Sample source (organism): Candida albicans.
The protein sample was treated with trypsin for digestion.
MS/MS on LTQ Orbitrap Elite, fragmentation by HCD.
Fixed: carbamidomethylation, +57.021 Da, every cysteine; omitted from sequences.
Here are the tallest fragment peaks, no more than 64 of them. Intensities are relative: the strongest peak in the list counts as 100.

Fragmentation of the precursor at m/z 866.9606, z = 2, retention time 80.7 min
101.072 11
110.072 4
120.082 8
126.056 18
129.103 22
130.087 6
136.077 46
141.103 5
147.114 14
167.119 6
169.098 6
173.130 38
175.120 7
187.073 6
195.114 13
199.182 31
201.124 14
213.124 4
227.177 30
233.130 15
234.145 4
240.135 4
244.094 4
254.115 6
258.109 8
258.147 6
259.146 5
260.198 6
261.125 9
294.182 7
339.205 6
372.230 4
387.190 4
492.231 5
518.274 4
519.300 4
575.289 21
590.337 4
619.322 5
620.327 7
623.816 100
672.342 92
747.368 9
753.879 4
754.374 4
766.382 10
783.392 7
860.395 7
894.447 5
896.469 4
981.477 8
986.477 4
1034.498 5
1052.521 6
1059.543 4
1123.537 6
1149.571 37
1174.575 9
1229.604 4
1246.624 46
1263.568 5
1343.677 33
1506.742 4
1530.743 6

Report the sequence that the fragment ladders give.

The neutral mass is 1731.907 Da for the 2+ precursor at m/z 866.9606.

y ladder from the C-terminus, baseline water + proton = 19.018:
y1 175.120: +156.102 = R
y? 518.274: +343.154 = an open gap
y? 619.322: +101.048 = T
y? 766.382: +147.060 = F
y? 894.447: +128.065 = Q
y? 981.477: +87.030 = S
y? 1052.521: +71.044 = A
y? 1149.571: +97.050 = P
y? 1246.624: +97.053 = P
y? 1343.677: +97.053 = P
y? 1506.742: +163.065 = Y
Interval from the last y ion to the full peptide (MH+): 226.17 = perhaps L/I + L/I

From these steps alone: {226.17}YPPPASQFT{343.154}R.

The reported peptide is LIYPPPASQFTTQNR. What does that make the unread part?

- LI: calculated 226.168, observed 226.17
- TQN: calculated 343.149, observed 343.154
Whole peptide: calculated 1731.894 Da, measured 1731.907.

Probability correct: 0.99
Peak annotations:
m/z 101.072: imm. Q
m/z 120.082: imm. F
m/z 136.077: imm. Y
m/z 141.103: int PA-28
m/z 167.119: int PP-28
m/z 169.098: int PA
m/z 175.120: y1
m/z 195.114: int PP
m/z 199.182: a2
m/z 227.177: b2
m/z 233.130: int YP-28
m/z 261.125: int YP
m/z 372.230: b3-18
m/z 518.274: y4
m/z 575.289: y10^2
m/z 619.322: y5
m/z 623.816: y11^2
m/z 672.342: y12^2
m/z 753.879: y13^2
m/z 766.382: y6
m/z 894.447: y7
m/z 981.477: y8
m/z 1034.498: y9-18
m/z 1052.521: y9
m/z 1149.571: y10
m/z 1229.604: y11-17
m/z 1246.624: y11
m/z 1343.677: y12
m/z 1506.742: y13
Likely co-fragmented peptide: TVGEAVDYIYKEESK (2+), giving y1 147.114, b2 201.124, y2 234.145, b3 258.147, b4 387.190, y4 492.231, y5 620.327, y6 783.392, y8 1059.543, y9 1174.575, y13 1530.743